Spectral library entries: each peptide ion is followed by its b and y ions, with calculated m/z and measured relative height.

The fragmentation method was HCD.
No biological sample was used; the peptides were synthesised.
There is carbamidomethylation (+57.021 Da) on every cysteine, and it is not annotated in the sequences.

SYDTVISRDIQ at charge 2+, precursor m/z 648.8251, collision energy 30
'147.076': 50 <y1>
'251.103': 28 <b2>
'260.160': 7 <y2>
'366.130': 25 <b3>
'467.177': 19 <b4>
'519.249': 2 <b9++>
'531.289': 8 <y4>
'566.246': 8 <b5>
'618.321': 50 <y5>
'679.330': 1 <b6>
'731.405': 100 <y6>
'830.473': 28 <y7>
'922.463': 2 <b8>
'931.521': 23 <y8>
'1037.490': 18 <b9>
'1046.548': 37 <y9>
'1150.574': 13 <b10>

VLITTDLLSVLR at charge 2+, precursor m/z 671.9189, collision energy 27
'175.119': 5 <y1>
'213.160': 91 <b2>
'288.203': 7 <y2>
'326.244': 17 <b3>
'387.271': 5 <y3>
'427.292': 10 <b4>
'458.777': 1 <y8++>
'474.303': 27 <y4>
'509.301': 2 <y9++>
'528.339': 1 <b5>
'565.843': 9 <y10++>
'587.388': 24 <y5>
'622.385': 1 <y11++>
'643.366': 5 <b6>
'700.472': 17 <y6>
'756.450': 4 <b7>
'815.499': 29 <y7>
'869.534': 2 <b8>
'916.546': 48 <y8>
'1017.594': 100 <y9>
'1130.678': 57 <y10>
'1243.762': 3 <y11>

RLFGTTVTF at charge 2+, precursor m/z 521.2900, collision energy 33
'166.086': 84 <y1>
'267.134': 88 <y2>
'270.192': 3 <b2>
'417.261': 5 <b3>
'438.751': 17 <b8++>
'474.282': 3 <b4>
'575.330': 12 <b5>
'676.378': 94 <b6>
'775.446': 100 <b7>
'876.494': 39 <b8>

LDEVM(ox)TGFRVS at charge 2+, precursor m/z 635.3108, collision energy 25
'106.050': 1 <y1>
'205.118': 9 <y2>
'229.118': 66 <b2>
'358.161': 85 <b3>
'361.219': 29 <y3>
'407.200': 8 <y7++>
'456.734': 16 <y8++>
'457.229': 39 <b4>
'508.288': 16 <y4>
'521.255': 11 <y9++>
'533.255': 40 <b9++>
'565.309': 55 <y5>
'578.769': 6 <y10++>
'582.790': 26 <b10++>
'604.265': 16 <b5>
'666.357': 78 <y6>
'705.312': 5 <b6>
'762.334': 2 <b7>
'813.392': 100 <y7>
'909.402': 3 <b8>
'912.461': 32 <y8>
'1041.503': 20 <y9>
'1065.503': 7 <b9>
'1156.530': 16 <y10>

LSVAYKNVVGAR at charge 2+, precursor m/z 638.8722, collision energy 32
'175.119': 88 <y1>
'201.123': 44 <b2>
'246.156': 4 <y2>
'300.192': 20 <b3>
'303.178': 20 <y3>
'371.229': 28 <b4>
'372.230': 16 <y7++>
'402.246': 24 <y4>
'453.761': 20 <y8++>
'489.280': 64 <y9++>
'534.292': 24 <b5>
'538.814': 56 <y10++>
'582.330': 72 <y11++>
'615.357': 100 <y6>
'743.452': 96 <y7>
'776.430': 8 <b7>
'906.516': 96 <y8>
'977.553': 80 <y9>
'1076.621': 16 <y10>
'1163.653': 8 <y11>

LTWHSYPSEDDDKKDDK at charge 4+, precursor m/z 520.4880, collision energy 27
'147.113': 10 <y1>
'215.139': 18 <b2>
'262.140': 29 <y2>
'313.158': 1 <b5++>
'317.182': 13 <y5++>
'374.695': 16 <y6++>
'377.167': 3 <y3>
'394.690': 4 <b6++>
'431.193': 38 <y11+++>
'432.209': 7 <y7++>
'443.216': 2 <b7++>
'485.548': 1 <y12+++>
'489.722': 6 <y8++>
'505.262': 4 <y4>
'538.277': 2 <b4>
'554.244': 15 <y9++>
'560.245': 26 <y14+++>
'597.760': 24 <y10++>
'606.604': 6 <b15+++>
'622.271': 66 <y15+++>
'625.309': 4 <b5>
'633.357': 2 <y5>
'644.946': 4 <b16+++>
'646.286': 97 <y11++>
'655.954': 100 <y16+++>
'727.818': 7 <y12++>
'748.384': 4 <y6>
'771.334': 24 <y13++>
'788.373': 9 <b6>
'839.863': 14 <y14++>
'863.411': 2 <y7>
'978.437': 2 <y8>
'1107.480': 1 <y9>
'1194.512': 1 <y10>
'1291.565': 1 <y11>

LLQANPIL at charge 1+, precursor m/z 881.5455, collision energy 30
'132.102': 3 <y1>
'227.175': 26 <b2>
'245.186': 10 <y2>
'342.239': 100 <y3>
'355.234': 68 <b3>
'426.271': 41 <b4>
'456.282': 31 <y4>
'527.319': 2 <y5>
'540.314': 45 <b5>
'637.367': 23 <b6>
'655.377': 2 <y6>
'750.451': 9 <b7>